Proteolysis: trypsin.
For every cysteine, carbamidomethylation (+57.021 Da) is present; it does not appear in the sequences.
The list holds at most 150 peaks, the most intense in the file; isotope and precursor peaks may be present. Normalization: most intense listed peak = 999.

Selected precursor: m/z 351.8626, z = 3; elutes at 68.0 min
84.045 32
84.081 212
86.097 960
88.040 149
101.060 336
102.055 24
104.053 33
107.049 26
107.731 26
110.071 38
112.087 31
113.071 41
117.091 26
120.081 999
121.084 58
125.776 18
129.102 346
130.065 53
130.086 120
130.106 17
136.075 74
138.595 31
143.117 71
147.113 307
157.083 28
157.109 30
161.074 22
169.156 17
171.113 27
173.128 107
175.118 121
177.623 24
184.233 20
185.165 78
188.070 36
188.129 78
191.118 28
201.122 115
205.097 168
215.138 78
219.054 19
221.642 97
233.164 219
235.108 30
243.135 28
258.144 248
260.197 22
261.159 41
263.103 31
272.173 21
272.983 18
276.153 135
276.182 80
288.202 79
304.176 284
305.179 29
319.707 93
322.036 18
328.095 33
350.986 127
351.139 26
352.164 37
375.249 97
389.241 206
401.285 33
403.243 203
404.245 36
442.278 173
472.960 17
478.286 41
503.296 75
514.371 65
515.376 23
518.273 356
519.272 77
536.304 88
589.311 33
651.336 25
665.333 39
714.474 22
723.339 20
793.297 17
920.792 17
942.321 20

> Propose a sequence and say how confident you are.
RFVDFLEK - firm, 99%

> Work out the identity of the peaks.
Imm-E-H2O (84.045), Imm-K-NH3 (84.081), Imm-L/I (86.097), Imm-D (88.040), Imm-E (102.055), Imm-R-NH3 (112.087), Imm-F (120.081), Imm-F M+1 (121.084), y1-H2O (129.102), y2-NH3(2+) (130.065), y1-NH3 (130.086), y1-H2O M+1 (130.106), y1 (147.113), LE-CO internal (215.138), FL-CO internal (233.164), DF-CO internal (235.108), LE internal (243.135), y2-H2O (258.144), FL internal (261.159), DF internal (263.103), y2 (276.153), a2 (276.182), b2 (304.176), b2 M+1 (305.179), a3 (375.249), y3 (389.241), b3 (403.243), b3 M+1 (404.245), b4 (518.273), b4 M+1 (519.272), y4 (536.304), y5 (651.336), b5 (665.333)

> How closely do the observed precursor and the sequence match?
By calculation the m/z is 351.8624, which means an error of +0.5 ppm.

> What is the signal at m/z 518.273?
Assignment for m/z 518.273: b4, i.e. the first 4 residues (RFVD), charge 1+.

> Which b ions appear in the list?
b2, b3, b4 and b5.